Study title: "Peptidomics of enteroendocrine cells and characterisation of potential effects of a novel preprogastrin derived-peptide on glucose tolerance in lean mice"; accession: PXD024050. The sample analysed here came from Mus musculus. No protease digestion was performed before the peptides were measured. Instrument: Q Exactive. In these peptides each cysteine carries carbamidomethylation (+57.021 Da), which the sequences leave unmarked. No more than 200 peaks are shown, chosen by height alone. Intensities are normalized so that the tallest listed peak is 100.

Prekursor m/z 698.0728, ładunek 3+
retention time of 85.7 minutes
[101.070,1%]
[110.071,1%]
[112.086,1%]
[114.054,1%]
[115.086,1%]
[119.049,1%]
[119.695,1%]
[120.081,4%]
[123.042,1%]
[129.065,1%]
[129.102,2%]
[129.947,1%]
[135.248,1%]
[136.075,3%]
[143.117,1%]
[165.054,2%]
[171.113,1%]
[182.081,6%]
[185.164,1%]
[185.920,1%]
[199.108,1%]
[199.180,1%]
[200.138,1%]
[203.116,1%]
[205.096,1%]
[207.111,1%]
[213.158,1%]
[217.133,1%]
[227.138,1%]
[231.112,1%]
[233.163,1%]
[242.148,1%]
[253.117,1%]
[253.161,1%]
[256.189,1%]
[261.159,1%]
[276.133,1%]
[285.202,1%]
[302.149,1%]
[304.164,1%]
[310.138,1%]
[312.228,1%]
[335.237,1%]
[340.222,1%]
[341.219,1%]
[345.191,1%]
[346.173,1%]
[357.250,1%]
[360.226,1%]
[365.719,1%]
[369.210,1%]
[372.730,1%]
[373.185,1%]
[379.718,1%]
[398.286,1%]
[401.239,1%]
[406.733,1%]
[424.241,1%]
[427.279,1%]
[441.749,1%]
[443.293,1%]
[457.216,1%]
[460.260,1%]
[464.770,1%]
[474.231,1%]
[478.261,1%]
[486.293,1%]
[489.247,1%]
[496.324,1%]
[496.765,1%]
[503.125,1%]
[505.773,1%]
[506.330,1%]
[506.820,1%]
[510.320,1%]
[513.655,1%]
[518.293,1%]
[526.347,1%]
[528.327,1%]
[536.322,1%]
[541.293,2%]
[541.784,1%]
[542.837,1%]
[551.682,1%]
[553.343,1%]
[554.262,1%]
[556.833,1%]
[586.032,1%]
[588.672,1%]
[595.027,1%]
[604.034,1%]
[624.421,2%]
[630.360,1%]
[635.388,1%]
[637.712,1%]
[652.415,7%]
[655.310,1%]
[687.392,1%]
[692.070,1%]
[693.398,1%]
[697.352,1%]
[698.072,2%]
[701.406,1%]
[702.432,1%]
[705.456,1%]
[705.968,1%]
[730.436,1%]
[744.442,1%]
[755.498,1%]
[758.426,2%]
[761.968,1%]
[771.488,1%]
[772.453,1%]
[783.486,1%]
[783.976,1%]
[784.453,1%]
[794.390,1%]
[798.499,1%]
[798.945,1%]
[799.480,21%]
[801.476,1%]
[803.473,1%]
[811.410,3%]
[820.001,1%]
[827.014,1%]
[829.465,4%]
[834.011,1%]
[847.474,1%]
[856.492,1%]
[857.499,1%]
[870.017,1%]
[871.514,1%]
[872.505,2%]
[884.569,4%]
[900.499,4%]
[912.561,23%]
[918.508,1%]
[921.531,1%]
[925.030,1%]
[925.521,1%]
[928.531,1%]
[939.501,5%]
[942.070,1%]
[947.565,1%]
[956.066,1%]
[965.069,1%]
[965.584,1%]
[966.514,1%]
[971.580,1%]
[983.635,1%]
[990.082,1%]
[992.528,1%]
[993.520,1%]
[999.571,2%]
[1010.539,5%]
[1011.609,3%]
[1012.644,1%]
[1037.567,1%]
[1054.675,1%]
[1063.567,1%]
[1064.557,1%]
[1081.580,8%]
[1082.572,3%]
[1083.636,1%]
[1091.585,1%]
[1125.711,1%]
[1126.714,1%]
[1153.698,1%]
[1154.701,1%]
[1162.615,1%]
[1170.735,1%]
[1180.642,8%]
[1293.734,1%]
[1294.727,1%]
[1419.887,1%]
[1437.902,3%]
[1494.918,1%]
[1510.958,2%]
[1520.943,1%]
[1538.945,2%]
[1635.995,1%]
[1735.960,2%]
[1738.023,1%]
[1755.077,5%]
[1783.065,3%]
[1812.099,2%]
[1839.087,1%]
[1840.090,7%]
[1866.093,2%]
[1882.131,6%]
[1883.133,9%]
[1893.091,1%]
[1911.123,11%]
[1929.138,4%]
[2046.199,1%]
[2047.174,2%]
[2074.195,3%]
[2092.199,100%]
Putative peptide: [+42.0106]-ALLRGVFIVAAKRTPFGAY - 0.99
Elemental formula: C100H158N26O23
Mass error: -1.3 ppm
Explained intensity: 79%
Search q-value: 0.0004
Stretches of unproven order: none
Ion assignments: 182.08 y1, 253.12 y2, 310.14 y3, 554.26 y5, 655.31 y6, 811.41 y7, 939.50 y8, 1010.54 y9, 505.77 y9++, 1081.58 y10, 541.29 y10++, 1180.64 y11, 1293.73 y12, 798.95 y15++, 990.08 y18++, 114.05 b1, 227.14 b2, 340.22 b3, 496.32 b4, 553.34 b5, 652.42 b6, 799.48 b7, 912.56 b8, 1153.70 b11, 1437.90 b13, 1538.95 b14, 1636.00 b15, 1783.07 b16, 1840.09 b17, 1911.12 b18, 956.07 b18++, 794.39 y7-NH3, 992.53 y9-H2O, 496.77 y9-H2O++, 1063.57 y10-H2O, 1064.56 y10-NH3, 1735.96 y16-NH3, 925.03 y17-NH3++, 536.32 b5-NH3, 635.39 b6-NH3, 1419.89 b13-H2O, 1520.94 b14-H2O, 947.57 b18-NH3++, 312.23 a3, 624.42 a6, 771.49 a7, 884.57 a8, 1125.71 a11, 1510.96 a14, 1755.08 a16, 1812.10 a17, 1883.13 a18, 692.07 precursor-H2O+++, 698.07 precursor+++, 2092.20 precursor, 101.07 GA-CO internal, 129.07 GA internal, 143.12 VA-CO internal, 171.11 VA internal, 185.16 IV-CO internal, 199.11 TP internal, 200.14 AK internal, 205.10 FG internal, 213.16 IV internal, 233.16 FI-CO internal, 242.15 VAA internal, 261.16 FI internal, 276.13 FGA internal, 285.20 KR internal, 302.15 PFG internal, 304.16 GVF internal, 346.17 TPF internal, 360.23 VFI internal, 373.19 PFGA internal, 427.28 AAKR internal, 112.09 imm. R-NH3, 120.08 imm. F, 136.08 imm. Y, 1126.71 a11 iso1, 1154.70 b11 iso1, 1294.73 y12 iso1